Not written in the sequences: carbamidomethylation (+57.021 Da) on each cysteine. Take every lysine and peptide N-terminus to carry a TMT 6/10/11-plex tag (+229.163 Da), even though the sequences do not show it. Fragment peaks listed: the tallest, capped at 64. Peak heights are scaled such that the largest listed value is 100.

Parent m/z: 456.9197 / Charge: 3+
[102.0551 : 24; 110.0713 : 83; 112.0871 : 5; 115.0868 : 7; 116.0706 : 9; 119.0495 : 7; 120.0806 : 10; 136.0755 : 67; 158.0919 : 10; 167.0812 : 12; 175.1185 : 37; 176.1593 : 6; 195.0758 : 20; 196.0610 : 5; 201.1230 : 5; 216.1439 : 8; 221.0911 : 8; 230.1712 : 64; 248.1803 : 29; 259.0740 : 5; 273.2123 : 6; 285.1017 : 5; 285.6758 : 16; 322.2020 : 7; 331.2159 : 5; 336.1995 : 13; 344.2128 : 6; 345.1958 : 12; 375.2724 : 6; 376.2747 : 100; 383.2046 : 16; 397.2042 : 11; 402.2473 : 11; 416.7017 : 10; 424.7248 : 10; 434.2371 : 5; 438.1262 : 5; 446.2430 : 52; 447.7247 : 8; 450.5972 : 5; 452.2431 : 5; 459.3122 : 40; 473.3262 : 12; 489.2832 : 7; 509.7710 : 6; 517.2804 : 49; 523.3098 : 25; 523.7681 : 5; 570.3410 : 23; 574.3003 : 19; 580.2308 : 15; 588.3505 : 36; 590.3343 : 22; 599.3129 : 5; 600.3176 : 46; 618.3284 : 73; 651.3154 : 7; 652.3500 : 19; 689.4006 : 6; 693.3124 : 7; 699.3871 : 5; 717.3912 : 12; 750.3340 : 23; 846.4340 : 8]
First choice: TDATVEM[Oxidation]K
Assignment confidence: 99%
Modifications: oxidation on M7 | Chemical formula: C52[13C]8H103N11[15N]2O20S | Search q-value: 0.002 | Protein: Drebrin (DBN1, P18302) | Neutral mass: 1367.737 Da
Ions assigned:
[102.0551 : 24 (imm. E); 110.0713 : 83 (?); 112.0871 : 5 (?); 115.0868 : 7 (?); 116.0706 : 9 (?); 119.0495 : 7 (?); 120.0806 : 10 (?); 136.0755 : 67 (?); 158.0919 : 10 (?); 167.0812 : 12 (?); 175.1185 : 37 (?); 176.1593 : 6 (?); 195.0758 : 20 (?); 196.0610 : 5 (?); 201.1230 : 5 (?); 216.1439 : 8 (?); 221.0911 : 8 (?); 230.1712 : 64 (tag ion); 248.1803 : 29 (?); 259.0740 : 5 (?); 273.2123 : 6 (?); 285.1017 : 5 (?); 285.6758 : 16 (?); 322.2020 : 7 (?); 331.2159 : 5 (b1); 336.1995 : 13 (?); 344.2128 : 6 (?); 345.1958 : 12 (?); 375.2724 : 6 (?); 376.2747 : 100 (y1); 383.2046 : 16 (?); 397.2042 : 11 (?); 402.2473 : 11 (?); 416.7017 : 10 (?); 424.7248 : 10 (?); 434.2371 : 5 (?); 438.1262 : 5 (?); 446.2430 : 52 (b2); 447.7247 : 8 (?); 450.5972 : 5 (?); 452.2431 : 5 (?); 459.3122 : 40 (y2-64); 473.3262 : 12 (?); 489.2832 : 7 (a3); 509.7710 : 6 (?); 517.2804 : 49 (b3); 523.3098 : 25 (y2); 523.7681 : 5 (?); 570.3410 : 23 (?); 574.3003 : 19 (?); 580.2308 : 15 (?); 588.3505 : 36 (y3-64); 590.3343 : 22 (a4); 599.3129 : 5 (?); 600.3176 : 46 (b4-18); 618.3284 : 73 (b4); 651.3154 : 7 (?); 652.3500 : 19 (y3); 689.4006 : 6 (a5); 693.3124 : 7 (?); 699.3871 : 5 (b5-18); 717.3912 : 12 (b5); 750.3340 : 23 (?); 846.4340 : 8 (b6)]

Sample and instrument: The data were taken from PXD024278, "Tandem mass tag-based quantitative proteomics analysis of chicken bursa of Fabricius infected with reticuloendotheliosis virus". Source species: Gallus gallus. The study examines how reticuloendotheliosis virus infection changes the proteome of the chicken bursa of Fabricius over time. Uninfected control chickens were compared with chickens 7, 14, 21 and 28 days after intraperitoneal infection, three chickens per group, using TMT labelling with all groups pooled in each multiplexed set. Experimental condition: strain: specific-pathogen-free chicken; material: bursa of Fabricius; fraction: 5. Peptides were generated by digestion with trypsin. Acquired on Q Exactive Plus with HCD.